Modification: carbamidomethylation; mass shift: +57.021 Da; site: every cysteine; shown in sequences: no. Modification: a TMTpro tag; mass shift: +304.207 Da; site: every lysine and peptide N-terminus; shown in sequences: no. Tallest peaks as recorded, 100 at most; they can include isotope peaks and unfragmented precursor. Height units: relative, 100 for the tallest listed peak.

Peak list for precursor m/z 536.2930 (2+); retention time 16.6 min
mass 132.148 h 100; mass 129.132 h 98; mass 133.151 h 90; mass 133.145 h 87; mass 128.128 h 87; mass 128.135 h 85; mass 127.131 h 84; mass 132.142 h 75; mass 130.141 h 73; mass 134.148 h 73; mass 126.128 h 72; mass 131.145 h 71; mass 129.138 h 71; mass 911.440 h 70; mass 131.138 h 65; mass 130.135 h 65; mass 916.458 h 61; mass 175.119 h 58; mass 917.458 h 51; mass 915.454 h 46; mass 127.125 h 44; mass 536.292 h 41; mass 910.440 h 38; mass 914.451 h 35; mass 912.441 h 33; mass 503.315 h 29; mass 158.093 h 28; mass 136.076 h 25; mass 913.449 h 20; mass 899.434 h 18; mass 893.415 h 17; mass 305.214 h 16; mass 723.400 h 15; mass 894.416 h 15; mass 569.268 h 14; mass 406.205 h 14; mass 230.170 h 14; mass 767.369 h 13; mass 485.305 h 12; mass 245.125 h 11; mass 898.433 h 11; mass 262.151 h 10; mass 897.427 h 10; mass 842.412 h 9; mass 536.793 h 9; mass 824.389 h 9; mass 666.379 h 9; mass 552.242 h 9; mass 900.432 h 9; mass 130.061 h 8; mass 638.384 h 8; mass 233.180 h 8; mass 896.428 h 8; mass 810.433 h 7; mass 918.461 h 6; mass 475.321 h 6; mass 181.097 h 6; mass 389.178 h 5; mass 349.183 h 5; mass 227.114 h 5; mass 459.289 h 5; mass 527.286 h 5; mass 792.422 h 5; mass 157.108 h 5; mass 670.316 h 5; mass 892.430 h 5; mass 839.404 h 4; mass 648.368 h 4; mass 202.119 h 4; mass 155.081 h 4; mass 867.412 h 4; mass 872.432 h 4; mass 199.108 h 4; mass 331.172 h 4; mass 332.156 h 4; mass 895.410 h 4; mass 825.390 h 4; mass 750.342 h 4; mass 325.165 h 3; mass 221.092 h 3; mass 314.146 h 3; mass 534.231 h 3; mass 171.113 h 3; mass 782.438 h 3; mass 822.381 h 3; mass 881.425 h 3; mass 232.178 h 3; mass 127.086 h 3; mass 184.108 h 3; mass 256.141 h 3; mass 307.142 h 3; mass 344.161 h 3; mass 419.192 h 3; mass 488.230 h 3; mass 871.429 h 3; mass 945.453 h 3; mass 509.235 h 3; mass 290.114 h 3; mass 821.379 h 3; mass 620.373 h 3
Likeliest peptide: PTYGSSR
Conf.: 0.99
Modified residues: only the fixed ones | Chemical formula: C40[13C]7H75N11[15N]2O15 | Monoisotopic mass: 1070.5681 Da | Explained intensity: 72% | Backbone bonds with an ion: 6 of 6 | Species: Mus musculus | Observed mass: 1070.571 Da
Fragment matches: 126.128 reporter ion, 127.125 reporter ion, 127.131 reporter ion, 128.128 reporter ion, 128.135 reporter ion, 129.132 reporter ion, 129.138 reporter ion, 130.135 reporter ion, 130.141 reporter ion, 131.138 reporter ion, 131.145 reporter ion, 132.142 reporter ion, 132.148 reporter ion, 133.145 reporter ion, 133.151 reporter ion, 134.148 reporter ion, 136.076 Imm-Y, 157.108 y1-H2O+, 158.093 y1-NH3+, 175.119 y1+, 245.125 y2-NH3+, 262.151 y2+, 305.214 intact tag, 331.172 y3-H2O+, 332.156 y3-NH3+, 349.183 y3+, 389.178 y4-NH3+, 406.205 y4+, 475.321 a2+, 485.305 b2-H2O+, 503.315 b2+, 527.286 precursor-H2O++, 536.292 precursor++, 536.793 precursor++ 13C, 552.242 y5-NH3+, 569.268 y5+, 638.384 a3+, 648.368 b3-H2O+, 666.379 b3+, 670.316 y6+, 723.400 b4+, 782.438 a5+, 792.422 b5-H2O+, 810.433 b5+

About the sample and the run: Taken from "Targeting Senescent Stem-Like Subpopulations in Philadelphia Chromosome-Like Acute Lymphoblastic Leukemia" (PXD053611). Sample origin: Mus musculus. The sample: run type: fraction series; material: leukemia cells from xenograft; health: CRLF2-rearranged Ph-like B-cell acute lymphoblastic leukemia; treatment: ruxolitinib in vivo; extract: TiO2 phosphopeptide enrichment; mixed channels: ruxolitinib 0, 3, 7, 28, 56 days in two xenograft models; fraction: 17. Digestion of the proteins employed trypsin. Spectra from Q Exactive HF, fragmentation method HCD.